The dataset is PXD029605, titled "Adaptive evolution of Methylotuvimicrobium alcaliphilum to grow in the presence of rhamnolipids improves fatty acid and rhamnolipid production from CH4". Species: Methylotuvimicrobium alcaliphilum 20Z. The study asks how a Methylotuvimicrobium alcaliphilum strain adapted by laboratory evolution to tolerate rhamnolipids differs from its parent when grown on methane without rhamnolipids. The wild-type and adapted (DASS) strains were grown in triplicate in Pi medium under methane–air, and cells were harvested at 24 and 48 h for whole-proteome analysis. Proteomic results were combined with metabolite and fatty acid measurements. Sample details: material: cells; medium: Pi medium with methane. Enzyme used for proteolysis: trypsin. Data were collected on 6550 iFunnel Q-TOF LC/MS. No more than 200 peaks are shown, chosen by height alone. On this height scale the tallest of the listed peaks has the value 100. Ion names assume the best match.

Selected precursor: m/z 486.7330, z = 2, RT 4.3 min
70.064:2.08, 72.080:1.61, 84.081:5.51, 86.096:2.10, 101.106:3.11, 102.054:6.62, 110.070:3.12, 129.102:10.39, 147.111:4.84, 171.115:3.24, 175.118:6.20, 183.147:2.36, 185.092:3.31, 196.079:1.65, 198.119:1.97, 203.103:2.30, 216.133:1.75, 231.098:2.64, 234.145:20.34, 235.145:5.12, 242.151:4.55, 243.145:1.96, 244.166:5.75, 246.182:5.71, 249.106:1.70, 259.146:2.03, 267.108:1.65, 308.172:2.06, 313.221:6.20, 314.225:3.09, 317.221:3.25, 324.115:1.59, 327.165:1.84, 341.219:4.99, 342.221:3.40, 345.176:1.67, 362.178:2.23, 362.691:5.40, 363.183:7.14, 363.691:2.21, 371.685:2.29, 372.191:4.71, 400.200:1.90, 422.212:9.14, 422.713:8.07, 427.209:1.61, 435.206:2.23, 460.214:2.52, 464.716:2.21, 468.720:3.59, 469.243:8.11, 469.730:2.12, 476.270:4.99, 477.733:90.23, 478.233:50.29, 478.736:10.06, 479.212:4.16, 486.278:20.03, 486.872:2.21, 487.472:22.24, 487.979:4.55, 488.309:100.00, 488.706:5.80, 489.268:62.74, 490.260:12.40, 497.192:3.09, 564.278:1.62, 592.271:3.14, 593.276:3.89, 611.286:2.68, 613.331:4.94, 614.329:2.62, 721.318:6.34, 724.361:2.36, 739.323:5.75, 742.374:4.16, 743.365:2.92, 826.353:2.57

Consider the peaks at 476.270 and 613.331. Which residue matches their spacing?
A difference of 137.061 is observed; it matches histidine (H), residue mass 137.059.

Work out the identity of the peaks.
84.081 = K-NH3 immonium; 86.096 = L/I immonium; 101.106 = K immonium; 102.054 = a1; 110.070 = H immonium; 129.102 = y1-H2O; 147.111 = y1; 203.103 = a2; 216.133 = y2-H2O; 231.098 = b2; 234.145 = y2; 249.106 = b4^2; 267.108 = int EH; 345.176 = y3-H2O; 362.691 = y6-H2O^2; 363.183 = y3; 371.685 = y6^2; 422.212 = y7^2; 422.713 = y7^2 isotope; 476.270 = y4; 477.733 = precursor-H2O^2; 478.233 = precursor-H2O^2 isotope; 478.736 = precursor-H2O^2 2nd isotope; 497.192 = b4; 592.271 = b5-H2O; 613.331 = y5; 614.329 = y5 isotope; 721.318 = b6-H2O; 724.361 = y6-H2O; 739.323 = b6; 742.374 = y6; 826.353 = b7

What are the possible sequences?
ETEHLESK, confident

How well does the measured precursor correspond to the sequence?
The mass error is -4.7 ppm, as the calculated m/z is 486.7353.